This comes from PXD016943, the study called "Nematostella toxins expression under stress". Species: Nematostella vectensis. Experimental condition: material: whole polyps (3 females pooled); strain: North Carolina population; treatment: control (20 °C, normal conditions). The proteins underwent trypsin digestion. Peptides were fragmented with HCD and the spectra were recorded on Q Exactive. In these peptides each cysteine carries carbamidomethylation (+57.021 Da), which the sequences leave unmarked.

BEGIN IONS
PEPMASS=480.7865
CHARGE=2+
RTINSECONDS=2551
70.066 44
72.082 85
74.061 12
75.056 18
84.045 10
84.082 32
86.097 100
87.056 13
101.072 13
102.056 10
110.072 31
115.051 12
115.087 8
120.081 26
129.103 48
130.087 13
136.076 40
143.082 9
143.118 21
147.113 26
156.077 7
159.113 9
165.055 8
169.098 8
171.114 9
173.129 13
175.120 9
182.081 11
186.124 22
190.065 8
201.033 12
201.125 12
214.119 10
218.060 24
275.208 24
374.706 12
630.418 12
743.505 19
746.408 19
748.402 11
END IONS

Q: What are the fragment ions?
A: L/I immonium 86.097, y1-H2O 129.103, K-NH3 immonium 84.082, y1 147.113, y2 275.208, b2 218.060, y6 743.505, y1-NH3 130.087, y5 630.418, E immonium 102.056, E-H2O immonium 84.045, a2 190.065

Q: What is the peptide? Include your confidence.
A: GCLELIKK - confident

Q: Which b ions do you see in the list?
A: b2.